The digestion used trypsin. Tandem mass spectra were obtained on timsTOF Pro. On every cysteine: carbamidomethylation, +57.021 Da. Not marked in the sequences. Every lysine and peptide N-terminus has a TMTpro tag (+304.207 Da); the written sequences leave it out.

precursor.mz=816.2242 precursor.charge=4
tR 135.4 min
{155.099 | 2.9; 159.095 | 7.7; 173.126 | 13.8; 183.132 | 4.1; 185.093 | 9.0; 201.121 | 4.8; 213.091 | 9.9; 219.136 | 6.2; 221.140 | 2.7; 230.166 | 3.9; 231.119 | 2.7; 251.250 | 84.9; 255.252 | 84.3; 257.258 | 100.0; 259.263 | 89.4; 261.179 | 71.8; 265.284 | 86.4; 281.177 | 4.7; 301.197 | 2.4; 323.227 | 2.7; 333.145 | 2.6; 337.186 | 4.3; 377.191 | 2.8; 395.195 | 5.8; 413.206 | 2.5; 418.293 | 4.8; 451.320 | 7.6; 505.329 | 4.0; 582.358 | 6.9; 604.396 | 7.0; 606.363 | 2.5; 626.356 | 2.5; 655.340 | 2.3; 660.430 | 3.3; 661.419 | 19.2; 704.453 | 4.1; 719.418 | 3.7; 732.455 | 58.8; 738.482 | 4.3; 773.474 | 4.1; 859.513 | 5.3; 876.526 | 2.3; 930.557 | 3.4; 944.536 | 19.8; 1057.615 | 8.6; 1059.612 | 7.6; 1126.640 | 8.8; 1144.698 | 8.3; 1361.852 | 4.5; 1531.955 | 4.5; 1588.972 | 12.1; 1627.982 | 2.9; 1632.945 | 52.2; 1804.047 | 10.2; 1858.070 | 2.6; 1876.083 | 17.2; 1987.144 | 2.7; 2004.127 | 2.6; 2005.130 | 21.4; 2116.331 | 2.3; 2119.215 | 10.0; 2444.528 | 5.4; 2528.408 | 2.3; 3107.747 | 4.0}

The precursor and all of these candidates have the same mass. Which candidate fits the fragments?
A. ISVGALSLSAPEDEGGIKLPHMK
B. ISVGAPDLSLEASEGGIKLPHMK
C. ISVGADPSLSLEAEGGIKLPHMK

Best fit: B
Matched fragment ions of the b and y series: 12 for A, 17 for B and 14 for C.

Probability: 99%
Marked peaks: 418.293 b1 | 451.320 y1 | 505.329 b2 | 582.358 y2 | 604.396 b3 | 660.430 internal-GGIK | 661.419 b4 | 719.418 y3 | 732.455 b5 | 859.513 y10^2 | 944.536 b7 | 1057.615 b8 | 1059.612 y14^2 | 1126.640 b9-H2O | 1361.852 y6 | 1531.955 y8 | 1588.972 y9 | 1858.070 y12-H2O | 1876.083 y12 | 2005.130 y13